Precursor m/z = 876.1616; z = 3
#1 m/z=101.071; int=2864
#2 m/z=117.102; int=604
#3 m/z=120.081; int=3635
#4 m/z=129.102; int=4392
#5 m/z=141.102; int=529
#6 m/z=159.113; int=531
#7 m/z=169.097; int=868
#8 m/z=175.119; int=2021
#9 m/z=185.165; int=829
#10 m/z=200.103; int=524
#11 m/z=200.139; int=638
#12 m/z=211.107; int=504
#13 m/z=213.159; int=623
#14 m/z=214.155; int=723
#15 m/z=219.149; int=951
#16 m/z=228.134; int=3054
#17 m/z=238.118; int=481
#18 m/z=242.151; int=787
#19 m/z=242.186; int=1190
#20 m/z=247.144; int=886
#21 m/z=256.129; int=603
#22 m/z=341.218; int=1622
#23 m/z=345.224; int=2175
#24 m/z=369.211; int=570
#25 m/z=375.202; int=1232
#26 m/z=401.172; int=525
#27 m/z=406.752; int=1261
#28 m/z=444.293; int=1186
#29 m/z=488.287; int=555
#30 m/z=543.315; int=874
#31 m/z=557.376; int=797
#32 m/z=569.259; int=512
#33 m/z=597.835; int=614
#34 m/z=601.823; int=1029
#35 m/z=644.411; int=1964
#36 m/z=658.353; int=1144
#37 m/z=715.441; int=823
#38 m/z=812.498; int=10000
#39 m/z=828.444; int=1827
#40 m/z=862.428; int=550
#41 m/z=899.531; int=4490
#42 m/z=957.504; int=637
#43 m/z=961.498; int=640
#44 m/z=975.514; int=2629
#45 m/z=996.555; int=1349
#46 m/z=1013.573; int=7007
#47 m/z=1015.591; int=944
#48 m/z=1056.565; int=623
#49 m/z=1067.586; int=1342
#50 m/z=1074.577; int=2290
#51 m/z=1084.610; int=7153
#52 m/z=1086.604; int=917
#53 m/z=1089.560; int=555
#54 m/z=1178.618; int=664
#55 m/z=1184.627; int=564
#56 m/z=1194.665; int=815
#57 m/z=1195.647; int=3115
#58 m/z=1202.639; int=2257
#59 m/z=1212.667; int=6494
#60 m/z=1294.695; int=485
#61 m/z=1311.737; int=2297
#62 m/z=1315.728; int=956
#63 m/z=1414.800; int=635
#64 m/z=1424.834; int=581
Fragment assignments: imm Q (101.071) | imm F (120.081) | PA-CO internal (141.102) | PA internal (169.097) | y1 (175.119) | LV-CO internal (185.165) | QA internal (200.103) | VQ-CO internal (200.139) | LV internal (213.159) | QL-CO internal (214.155) | FV-CO internal (219.149) | VQ internal (228.134) | SPA-H2O internal (238.118) | QL internal (242.151) | b2 (242.186) | FV internal (247.144) | SPA internal (256.129) | VQL internal (341.218) | y3 (345.224) | PASL internal (369.211) | FVQ internal (375.202) | y8^2 (406.752) | y4 (444.293) | IFVQ internal (488.287) | b5 (543.315) | y5 (557.376) | y12-H2O^2 (597.835) | b11^2 (601.823) | y6 (644.411) | y7 (715.441) | y8 (812.498) | b8 (828.444) | y9 (899.531) | b9-H2O (957.504) | b9 (975.514) | y10-NH3 (996.555) | y10 (1013.573) | b10-H2O (1056.565) | y11-NH3 (1067.586) | b10 (1074.577) | y11 (1084.610) | b11-H2O (1184.627) | y12-H2O (1194.665) | y12-NH3 (1195.647) | b11 (1202.639) | y12 (1212.667) | y13 (1311.737) | b12 (1315.728) | b13 (1414.800) | y14 (1424.834)
Proposed sequence: LKSVDN(+0.98)GIFVQLVQANSPASLVGLR - probable
Modifications: deamidation on N6
Elemental formula: C117H196N32O36
Error: +5.3 ppm
Explained intensity: 88%
Bond coverage: 18 of 24
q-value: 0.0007
Organism: Sus scrofa
Measured neutral mass: 2625.463 Da
Order not fixed by the main ion series: L1-K2, S3-D5, N6-I8, G23-L24

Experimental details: The sample was obtained from Sus scrofa domesticus. Sample details: strain: primary endometrial cells; material: extracellular vesicles from cell culture medium; medium: DMEM without fetal bovine serum. Protein digestion was performed with trypsin. Data were collected on Q Exactive.